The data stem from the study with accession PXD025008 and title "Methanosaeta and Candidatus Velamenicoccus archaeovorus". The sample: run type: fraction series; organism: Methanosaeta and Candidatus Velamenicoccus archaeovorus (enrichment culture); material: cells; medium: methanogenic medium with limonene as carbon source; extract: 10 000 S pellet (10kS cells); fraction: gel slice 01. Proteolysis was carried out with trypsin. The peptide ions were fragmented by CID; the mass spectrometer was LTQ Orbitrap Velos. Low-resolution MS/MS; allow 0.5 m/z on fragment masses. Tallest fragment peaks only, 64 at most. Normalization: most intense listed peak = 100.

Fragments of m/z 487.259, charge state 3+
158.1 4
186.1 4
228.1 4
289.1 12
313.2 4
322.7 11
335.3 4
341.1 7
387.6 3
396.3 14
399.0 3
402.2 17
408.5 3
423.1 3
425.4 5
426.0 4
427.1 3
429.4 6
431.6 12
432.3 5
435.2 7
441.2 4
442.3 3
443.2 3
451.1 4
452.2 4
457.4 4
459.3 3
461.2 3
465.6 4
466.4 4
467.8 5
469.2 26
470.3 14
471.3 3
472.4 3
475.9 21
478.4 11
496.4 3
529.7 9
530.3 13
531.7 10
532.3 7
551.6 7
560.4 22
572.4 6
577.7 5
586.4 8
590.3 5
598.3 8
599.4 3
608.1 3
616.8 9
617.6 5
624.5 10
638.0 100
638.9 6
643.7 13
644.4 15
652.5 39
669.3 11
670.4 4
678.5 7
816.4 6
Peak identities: 289.1 [y2], 402.2 [y3], 530.3 [y4], 644.4 [y5], 322.7 [y5++], 396.3 [y6++], 431.6 [y7++], 496.4 [y8++], 560.4 [y9++], 616.8 [y10++], 652.5 [y11++], 228.1 [b3], 341.1 [b4], 469.2 [b5], 598.3 [b6], 669.3 [b7], 816.4 [b8], 529.7 [b10++], 158.1 [y1-NH3], 452.2 [b5-NH3], 599.4 [b6 M+1], 670.4 [b7 M+1]
Match: GVAIQEAFNQINR, very high
Theoretical neutral mass: 1458.7579 Da | Matched intensity: 43% | Backbone bonds with an ion: 10 of 12 | Residues whose order the peaks leave open: G1-V2, N12-R13